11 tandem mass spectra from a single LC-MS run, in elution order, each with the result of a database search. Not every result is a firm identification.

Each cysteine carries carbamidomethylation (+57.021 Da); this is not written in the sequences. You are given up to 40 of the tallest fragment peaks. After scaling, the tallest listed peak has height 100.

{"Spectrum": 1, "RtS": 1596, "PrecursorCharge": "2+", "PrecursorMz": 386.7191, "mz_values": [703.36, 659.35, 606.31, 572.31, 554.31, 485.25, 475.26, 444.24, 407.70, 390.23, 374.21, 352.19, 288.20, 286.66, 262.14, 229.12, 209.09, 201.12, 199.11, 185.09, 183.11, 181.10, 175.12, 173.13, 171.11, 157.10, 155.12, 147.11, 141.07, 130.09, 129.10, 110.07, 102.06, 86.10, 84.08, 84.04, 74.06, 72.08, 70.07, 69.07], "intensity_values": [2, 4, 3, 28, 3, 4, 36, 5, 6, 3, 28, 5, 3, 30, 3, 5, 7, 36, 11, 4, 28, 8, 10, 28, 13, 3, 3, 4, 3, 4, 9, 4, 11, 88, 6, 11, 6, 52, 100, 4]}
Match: ISPTGAAR (99%)
Share of listed intensity explained: 74% | Bond coverage: 5 of 7 | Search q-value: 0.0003 | Protein's organism: Danio rerio
Ions assigned: 175.12: y1 +R, 374.21: y4 +GAA, 475.26: y5 +T, 572.31: y6 +P, 286.66: y6 2+, 659.35: y7 +S, 201.12: b2 +IS, 554.31: y6-H2O, 183.11: b2-H2O, 173.13: a2, 157.10: int. SP-CO, 171.11: int. PT-CO, 181.10: int. PT-H2O, 185.09: int. SP, 199.11: int. PT, 70.07: P immonium, 74.06: T immonium, 86.10: L/I immonium

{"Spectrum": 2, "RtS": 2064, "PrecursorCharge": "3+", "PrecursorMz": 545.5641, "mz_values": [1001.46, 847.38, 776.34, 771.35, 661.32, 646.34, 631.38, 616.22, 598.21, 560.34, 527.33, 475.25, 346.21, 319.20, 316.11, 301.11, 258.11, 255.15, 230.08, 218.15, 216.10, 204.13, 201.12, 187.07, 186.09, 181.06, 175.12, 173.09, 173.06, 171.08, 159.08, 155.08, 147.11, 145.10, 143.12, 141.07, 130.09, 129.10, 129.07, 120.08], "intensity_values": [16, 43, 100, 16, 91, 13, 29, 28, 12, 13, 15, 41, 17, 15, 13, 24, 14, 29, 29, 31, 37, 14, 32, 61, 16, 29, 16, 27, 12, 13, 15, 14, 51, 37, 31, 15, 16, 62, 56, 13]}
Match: AGGDGEEATADGEEQAK (99%)
Share of listed intensity explained: 74% | Bond coverage: 11 of 16 | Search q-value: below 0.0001 | Protein's organism: Danio rerio
Ions assigned: 147.11: y1 +K, 218.15: y2 +A, 346.21: y3 +Q, 475.25: y4 +E, 661.32: y6 +GE, 776.34: y7 +D, 847.38: y8 +A, 129.07: b2 +AG, 186.09: b3 +G, 301.11: b4 +D, 616.22: b7 +GEE, 129.10: y1-H2O, 130.09: y1-NH3, 201.12: y2-NH3, 1001.46: y10-H2O, 598.21: b7-H2O, 145.10: int. AT-CO, 155.08: int. AT-H2O, 159.08: int. GE-CO, 173.06: int. GD, 173.09: int. AT, 187.07: int. GE, 230.08: int. GGD, 258.11: int. EQ, 316.11: int. GEE

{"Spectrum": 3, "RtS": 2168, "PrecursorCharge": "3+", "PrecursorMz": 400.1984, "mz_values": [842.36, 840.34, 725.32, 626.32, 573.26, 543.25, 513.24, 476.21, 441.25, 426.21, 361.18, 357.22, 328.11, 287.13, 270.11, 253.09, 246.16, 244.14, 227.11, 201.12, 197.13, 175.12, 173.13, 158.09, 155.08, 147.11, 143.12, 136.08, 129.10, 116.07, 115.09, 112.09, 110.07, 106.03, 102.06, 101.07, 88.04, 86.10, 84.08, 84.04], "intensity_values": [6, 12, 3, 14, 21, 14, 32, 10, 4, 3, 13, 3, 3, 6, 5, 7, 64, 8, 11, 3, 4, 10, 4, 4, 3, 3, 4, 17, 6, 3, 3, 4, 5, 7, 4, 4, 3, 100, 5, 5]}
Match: ISRPGDPDDAR (99%)
Share of listed intensity explained: 68% | Bond coverage: 8 of 10 | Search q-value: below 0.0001 | Protein's organism: Danio rerio
Ions assigned: 175.12: y1 +R, 246.16: y2 +A, 361.18: y3 +D, 476.21: y4 +D, 573.26: y5 +P, 287.13: y5 2+, 842.36: y8 +PGD, 543.25: y10 2+ +SR, 201.12: b2 +IS, 357.22: b3 +R, 626.32: b6 +PGD, 158.09: y1-NH3, 173.13: a2, 155.08: int. PG, 244.14: int. SR, 270.11: int. PGD, 328.11: int. DPD, 426.21: int. RPGD, 86.10: L/I immonium, 88.04: D immonium, 112.09: R-NH3 immonium

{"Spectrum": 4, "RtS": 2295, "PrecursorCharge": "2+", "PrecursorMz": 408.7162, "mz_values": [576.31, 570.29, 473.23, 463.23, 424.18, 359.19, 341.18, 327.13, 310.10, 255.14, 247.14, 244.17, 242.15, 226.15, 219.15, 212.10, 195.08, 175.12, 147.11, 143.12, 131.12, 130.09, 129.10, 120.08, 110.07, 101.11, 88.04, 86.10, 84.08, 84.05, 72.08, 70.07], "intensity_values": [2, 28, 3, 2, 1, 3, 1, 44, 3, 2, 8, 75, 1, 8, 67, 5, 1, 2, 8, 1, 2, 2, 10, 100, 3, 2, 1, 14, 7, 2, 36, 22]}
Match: FVPNDPK (99%)
Share of listed intensity explained: 93% | Bond coverage: 5 of 6 | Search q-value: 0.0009
Ions assigned: 147.11: y1 +K, 244.17: y2 +P, 359.19: y3 +D, 473.23: y4 +N, 570.29: y5 +P, 247.14: b2 +FV, 129.10: y1-H2O, 130.09: y1-NH3, 226.15: y2-H2O, 341.18: y3-H2O, 219.15: a2, 212.10: int. PN, 327.13: int. PND, 424.18: int. PNDP, 70.07: P immonium, 72.08: V immonium, 84.08: K-NH3 immonium, 88.04: D immonium, 101.11: K immonium, 120.08: F immonium

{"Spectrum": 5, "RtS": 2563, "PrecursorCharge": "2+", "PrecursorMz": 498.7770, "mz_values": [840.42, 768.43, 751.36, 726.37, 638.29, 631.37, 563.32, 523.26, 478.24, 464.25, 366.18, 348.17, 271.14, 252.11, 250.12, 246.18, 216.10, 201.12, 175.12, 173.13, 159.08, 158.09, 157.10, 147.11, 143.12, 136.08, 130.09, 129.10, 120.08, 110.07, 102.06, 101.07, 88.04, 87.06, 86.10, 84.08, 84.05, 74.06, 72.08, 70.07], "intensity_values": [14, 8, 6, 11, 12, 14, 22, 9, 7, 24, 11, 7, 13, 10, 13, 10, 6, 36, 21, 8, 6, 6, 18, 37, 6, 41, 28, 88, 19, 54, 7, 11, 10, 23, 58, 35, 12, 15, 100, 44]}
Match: DIHNTGLVK (99%)
Share of listed intensity explained: 65% | Bond coverage: 5 of 8 | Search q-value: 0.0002 | Protein's organism: Danio rerio
Ions assigned: 147.11: y1 +K, 246.18: y2 +V, 631.37: y6, 768.43: y7 +H, 366.18: b3 +DIH, 638.29: b6 +NTG, 751.36: b7 +L, 129.10: y1-H2O, 130.09: y1-NH3, 348.17: b3-H2O, 88.04: a1, 201.12: a2, 159.08: int. TG, 216.10: int. NT, 252.11: int. HN, 72.08: V immonium, 74.06: T immonium, 84.08: K-NH3 immonium, 86.10: L/I immonium, 87.06: N immonium, 110.07: H immonium
Probable second peptide in the scan: GVNYVSTTR (2+, m/z 498.76): 157.10: b2, 175.12: y1, 271.14: b3, 464.25: y4, 563.32: y5, 726.37: y6, 840.42: y7

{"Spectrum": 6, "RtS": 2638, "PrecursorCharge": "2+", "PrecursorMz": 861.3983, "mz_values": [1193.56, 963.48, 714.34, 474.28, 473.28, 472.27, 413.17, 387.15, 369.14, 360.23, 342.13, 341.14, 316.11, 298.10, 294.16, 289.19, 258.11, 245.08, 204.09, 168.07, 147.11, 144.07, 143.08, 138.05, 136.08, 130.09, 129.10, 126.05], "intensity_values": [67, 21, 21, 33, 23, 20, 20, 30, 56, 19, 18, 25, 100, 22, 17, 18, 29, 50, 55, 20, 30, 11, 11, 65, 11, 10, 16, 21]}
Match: EDAAAATETTNDTAAAAK (90%)
Share of listed intensity explained: 57% | Bond coverage: 8 of 17 | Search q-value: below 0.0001 | Protein's organism: Danio rerio
Ions assigned: 147.11: y1 +K, 289.19: y3 +AA, 360.23: y4 +A, 963.48: y10, 1193.56: y12 +TE, 245.08: b2 +ED, 316.11: b3 +A, 387.15: b4 +A, 129.10: y1-H2O, 130.09: y1-NH3, 298.10: b3-H2O, 369.14: b4-H2O, 143.08: int. AA, 258.11: int. DAA

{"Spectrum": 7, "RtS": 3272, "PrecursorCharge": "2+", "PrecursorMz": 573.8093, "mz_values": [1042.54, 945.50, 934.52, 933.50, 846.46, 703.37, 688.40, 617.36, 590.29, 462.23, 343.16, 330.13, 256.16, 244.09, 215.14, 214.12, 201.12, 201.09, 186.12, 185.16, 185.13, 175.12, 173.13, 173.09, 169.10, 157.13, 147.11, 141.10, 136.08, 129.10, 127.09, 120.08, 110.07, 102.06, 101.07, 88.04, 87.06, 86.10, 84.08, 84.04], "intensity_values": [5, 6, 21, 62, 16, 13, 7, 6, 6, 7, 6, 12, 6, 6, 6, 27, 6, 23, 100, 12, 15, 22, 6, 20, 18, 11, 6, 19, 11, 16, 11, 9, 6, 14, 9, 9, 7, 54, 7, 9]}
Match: NVSGTATEVIR (99%)
Share of listed intensity explained: 54% | Bond coverage: 5 of 10 | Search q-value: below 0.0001 | Protein's organism: Danio rerio
Ions assigned: 175.12: y1 +R, 617.36: y5, 688.40: y6 +A, 846.46: y8 +GT, 933.50: y9 +S, 214.12: b2 +NV, 87.06: a1, 186.12: a2, 173.09: int. TA, 84.04: E-H2O immonium, 86.10: L/I immonium, 102.06: E immonium

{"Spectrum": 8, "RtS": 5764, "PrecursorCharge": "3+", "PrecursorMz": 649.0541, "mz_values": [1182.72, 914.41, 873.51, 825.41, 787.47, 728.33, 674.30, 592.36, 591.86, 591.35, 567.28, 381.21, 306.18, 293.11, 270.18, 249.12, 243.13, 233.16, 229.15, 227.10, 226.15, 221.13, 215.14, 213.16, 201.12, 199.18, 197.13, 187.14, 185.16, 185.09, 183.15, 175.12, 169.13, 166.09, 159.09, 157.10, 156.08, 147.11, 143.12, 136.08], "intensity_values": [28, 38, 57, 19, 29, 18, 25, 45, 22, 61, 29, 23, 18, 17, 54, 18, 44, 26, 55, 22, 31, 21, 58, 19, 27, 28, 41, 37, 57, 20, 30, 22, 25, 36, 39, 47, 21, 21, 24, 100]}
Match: ATPPSVPIPVIPKPVFTGK (60%)
Ions assigned: 147.11: y1 +K, 873.51: y8, 1182.72: y11 +PVI, 591.86: y11 2+

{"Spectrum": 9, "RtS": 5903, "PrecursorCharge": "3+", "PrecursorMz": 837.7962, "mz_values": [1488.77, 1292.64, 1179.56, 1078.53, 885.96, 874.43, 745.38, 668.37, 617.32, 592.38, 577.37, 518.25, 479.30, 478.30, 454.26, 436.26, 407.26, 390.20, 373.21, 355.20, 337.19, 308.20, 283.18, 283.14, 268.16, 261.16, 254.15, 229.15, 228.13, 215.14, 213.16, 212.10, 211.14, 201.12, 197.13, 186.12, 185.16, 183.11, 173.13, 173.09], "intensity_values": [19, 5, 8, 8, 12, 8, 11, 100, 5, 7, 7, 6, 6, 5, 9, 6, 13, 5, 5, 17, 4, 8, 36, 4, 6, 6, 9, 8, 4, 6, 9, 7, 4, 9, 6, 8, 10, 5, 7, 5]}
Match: ATVTVLGVPGKPVITGFEGAVQEGGK (99%)
Share of listed intensity explained: 47% | Bond coverage: 13 of 25 | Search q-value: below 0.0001 | Protein's organism: Danio rerio
Ions assigned: 261.16: y3 +GGK, 390.20: y4 +E, 518.25: y5 +Q, 617.32: y6 +V, 745.38: y8 +GA, 874.43: y9 +E, 1078.53: y11 +GF, 1179.56: y12 +T, 1292.64: y13 +I, 1488.77: y15 +PV, 885.96: y18 2+ +PGK, 173.09: b2 +AT, 373.21: b4 +VT, 186.12: y2-H2O, 254.15: b3-H2O, 355.20: b4-H2O, 454.26: b5-H2O, 228.13: int. GAV, 283.18: int. PGK, 479.30: int. PGKPV, 592.38: int. PGKPVI

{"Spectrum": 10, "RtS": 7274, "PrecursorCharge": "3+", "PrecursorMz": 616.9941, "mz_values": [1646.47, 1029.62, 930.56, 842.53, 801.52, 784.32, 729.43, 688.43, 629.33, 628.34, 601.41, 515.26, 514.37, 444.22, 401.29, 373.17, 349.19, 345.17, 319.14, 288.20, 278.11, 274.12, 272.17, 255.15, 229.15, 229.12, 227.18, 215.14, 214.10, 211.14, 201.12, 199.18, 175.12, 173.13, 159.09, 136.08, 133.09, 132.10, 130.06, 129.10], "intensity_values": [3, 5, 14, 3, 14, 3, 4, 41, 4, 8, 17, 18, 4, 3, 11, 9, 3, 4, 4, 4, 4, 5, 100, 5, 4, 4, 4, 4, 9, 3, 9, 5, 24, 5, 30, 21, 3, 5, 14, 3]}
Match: ETTSQSWVELSSLIIR (99%)
Share of listed intensity explained: 37% | Bond coverage: 9 of 15 | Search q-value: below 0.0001 | Protein's organism: Danio rerio
Ions assigned: 175.12: y1 +R, 288.20: y2 +I, 401.29: y3 +I, 514.37: y4 +L, 601.41: y5 +S, 688.43: y6 +S, 801.52: y7 +L, 930.56: y8 +E, 1029.62: y9 +V, 159.09: W immonium

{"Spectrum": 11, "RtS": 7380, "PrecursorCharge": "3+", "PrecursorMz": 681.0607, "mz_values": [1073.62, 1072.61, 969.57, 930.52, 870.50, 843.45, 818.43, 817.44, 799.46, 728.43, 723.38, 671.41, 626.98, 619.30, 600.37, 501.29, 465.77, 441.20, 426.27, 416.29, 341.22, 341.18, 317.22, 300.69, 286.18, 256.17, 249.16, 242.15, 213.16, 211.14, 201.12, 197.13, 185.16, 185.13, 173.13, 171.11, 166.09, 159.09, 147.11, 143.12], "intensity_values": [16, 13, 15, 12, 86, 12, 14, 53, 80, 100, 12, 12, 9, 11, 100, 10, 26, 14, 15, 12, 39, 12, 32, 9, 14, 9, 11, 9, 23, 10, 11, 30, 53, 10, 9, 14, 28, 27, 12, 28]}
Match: LVQIEYALAAVAAGAPSVGIK (99%)
Share of listed intensity explained: 74% | Bond coverage: 13 of 20 | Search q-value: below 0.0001
Ions assigned: 147.11: y1 +K, 317.22: y3 +GI, 416.29: y4 +V, 600.37: y6 +PS, 300.69: y6 2+, 671.41: y7 +A, 728.43: y8 +G, 799.46: y9 +A, 870.50: y10 +A, 969.57: y11 +V, 213.16: b2 +LV, 341.22: b3 +Q, 817.44: b7, 930.52: b8 +L, 1072.61: b10 +AA, 185.16: a2, 143.12: int. AV-CO, 171.11: int. AV, 185.13: int. AL, 242.15: int. QI, 256.17: int. ALA, 341.18: int. PSVG, 1073.62: b10 isotope

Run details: Sample organism: Danio rerio. Larvae lysed, TCA/acetone precipitation, urea, DTT reduction, iodoacetamide alkylation, trypsin digestion, C18 ZipTip cleanup; Easy-nLC II nanoLC on C18 column coupled to Q Exactive, data-dependent top17, 140 min gradient. Sample conditions: material: whole larvae; time: 6 days post fertilization. Digestion: trypsin. Recorded on Q Exactive.